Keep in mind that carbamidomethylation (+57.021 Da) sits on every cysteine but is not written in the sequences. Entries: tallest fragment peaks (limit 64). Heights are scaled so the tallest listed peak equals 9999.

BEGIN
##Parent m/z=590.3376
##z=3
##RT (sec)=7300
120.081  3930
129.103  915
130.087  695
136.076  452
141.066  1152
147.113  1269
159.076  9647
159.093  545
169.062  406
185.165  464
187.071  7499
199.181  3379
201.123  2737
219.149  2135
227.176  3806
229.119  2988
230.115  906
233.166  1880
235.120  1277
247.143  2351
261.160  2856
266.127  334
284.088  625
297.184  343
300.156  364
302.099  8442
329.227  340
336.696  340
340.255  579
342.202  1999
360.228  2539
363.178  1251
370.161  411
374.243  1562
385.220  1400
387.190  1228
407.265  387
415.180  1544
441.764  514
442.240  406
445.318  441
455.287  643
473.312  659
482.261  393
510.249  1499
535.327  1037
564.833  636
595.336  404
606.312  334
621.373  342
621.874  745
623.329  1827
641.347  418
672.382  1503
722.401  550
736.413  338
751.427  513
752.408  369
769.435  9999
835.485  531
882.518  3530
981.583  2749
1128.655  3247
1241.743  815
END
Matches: {"DADILLFVLPHQFIK": "99%"}
Modified residues: none
Elemental formula: C86H133N19O21
Calculated monoisotopic mass: 1767.9923 Da
Precursor mass error: -0.8 ppm
Share of listed intensity explained: 91%
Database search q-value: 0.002
Interpreted peaks: {"120.081": "immonium F", "129.103": "y1-H2O", "130.087": "y1-NH3", "147.113": "y1", "159.076": "a2", "169.062": "b2-H2O", "187.071": "b2", "199.181": "internal-IL-CO", "201.123": "internal-DI-CO", "219.149": "internal-FV-CO", "227.176": "internal-IL", "229.119": "internal-DI", "233.166": "internal-LF-CO", "235.120": "internal-PH", "247.143": "internal-FV", "261.160": "internal-LF", "266.127": "internal-HQ", "284.088": "b3-H2O", "300.156": "internal-ADI", "302.099": "b3", "336.696": "y5^2", "342.202": "internal-DIL", "360.228": "internal-LFV", "363.178": "internal-PHQ", "374.243": "internal-LLF", "385.220": "y6^2", "387.190": "a4", "407.265": "y3", "415.180": "b4", "441.764": "y7^2", "455.287": "internal-DILL", "473.312": "internal-LLFV", "510.249": "internal-PHQF", "535.327": "y4", "564.833": "y9^2", "621.373": "y10^2", "623.329": "internal-PHQFI", "641.347": "b6", "672.382": "y5", "752.408": "y6-NH3", "769.435": "y6", "882.518": "y7", "981.583": "y8", "1128.655": "y9", "1241.743": "y10"}

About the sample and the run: Peptides were produced with trypsin as the protease. Source instrument: Q Exactive HF.